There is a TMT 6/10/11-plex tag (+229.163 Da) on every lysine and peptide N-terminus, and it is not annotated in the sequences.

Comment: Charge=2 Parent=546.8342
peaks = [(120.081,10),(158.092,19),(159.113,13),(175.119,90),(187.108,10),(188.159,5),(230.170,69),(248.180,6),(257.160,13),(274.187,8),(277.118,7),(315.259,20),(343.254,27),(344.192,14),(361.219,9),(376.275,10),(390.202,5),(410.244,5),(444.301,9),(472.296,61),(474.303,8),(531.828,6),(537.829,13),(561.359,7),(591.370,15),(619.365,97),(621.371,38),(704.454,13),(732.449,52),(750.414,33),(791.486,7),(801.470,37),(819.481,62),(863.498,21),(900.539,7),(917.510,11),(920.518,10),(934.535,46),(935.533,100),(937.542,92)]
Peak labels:
175.12 y_1 +R
274.19 y_2 +V
361.22 y_3 +S
474.30 y_4 +I
621.37 y_5 +F
750.41 y_6 +E
343.25 b_1 +L
472.30 b_2 +E
619.37 b_3 +F
732.45 b_4 +I
819.48 b_5 +S
158.09 y_1-NH3
257.16 y_2-NH3
344.19 y_3-NH3
801.47 b_5-H2O
900.54 b_6-H2O
315.26 a_1
444.30 a_2
591.37 a_3
704.45 a_4
791.49 a_5
537.83 parent-H2O(2+)
159.11 internal SV-CO
187.11 internal SV
277.12 internal EF
390.20 internal EFI
120.08 F immonium
230.17 tag ion
Suggested sequence: LEFISVR
Reliability: 50%
Alternative assignments: IEFLSVR, probability 50%
Leucine and isoleucine cannot be told apart here.

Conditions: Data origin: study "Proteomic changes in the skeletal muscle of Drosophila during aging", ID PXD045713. The sample was sourced from Drosophila melanogaster. Sample conditions: run type: fraction series; strain: w1118; material: thorax (skeletal muscle), male; mixed conditions: age 1 week and 8 weeks; fraction: 6. Protease: trypsin. Instrument and fragmentation method: Orbitrap Fusion, HCD.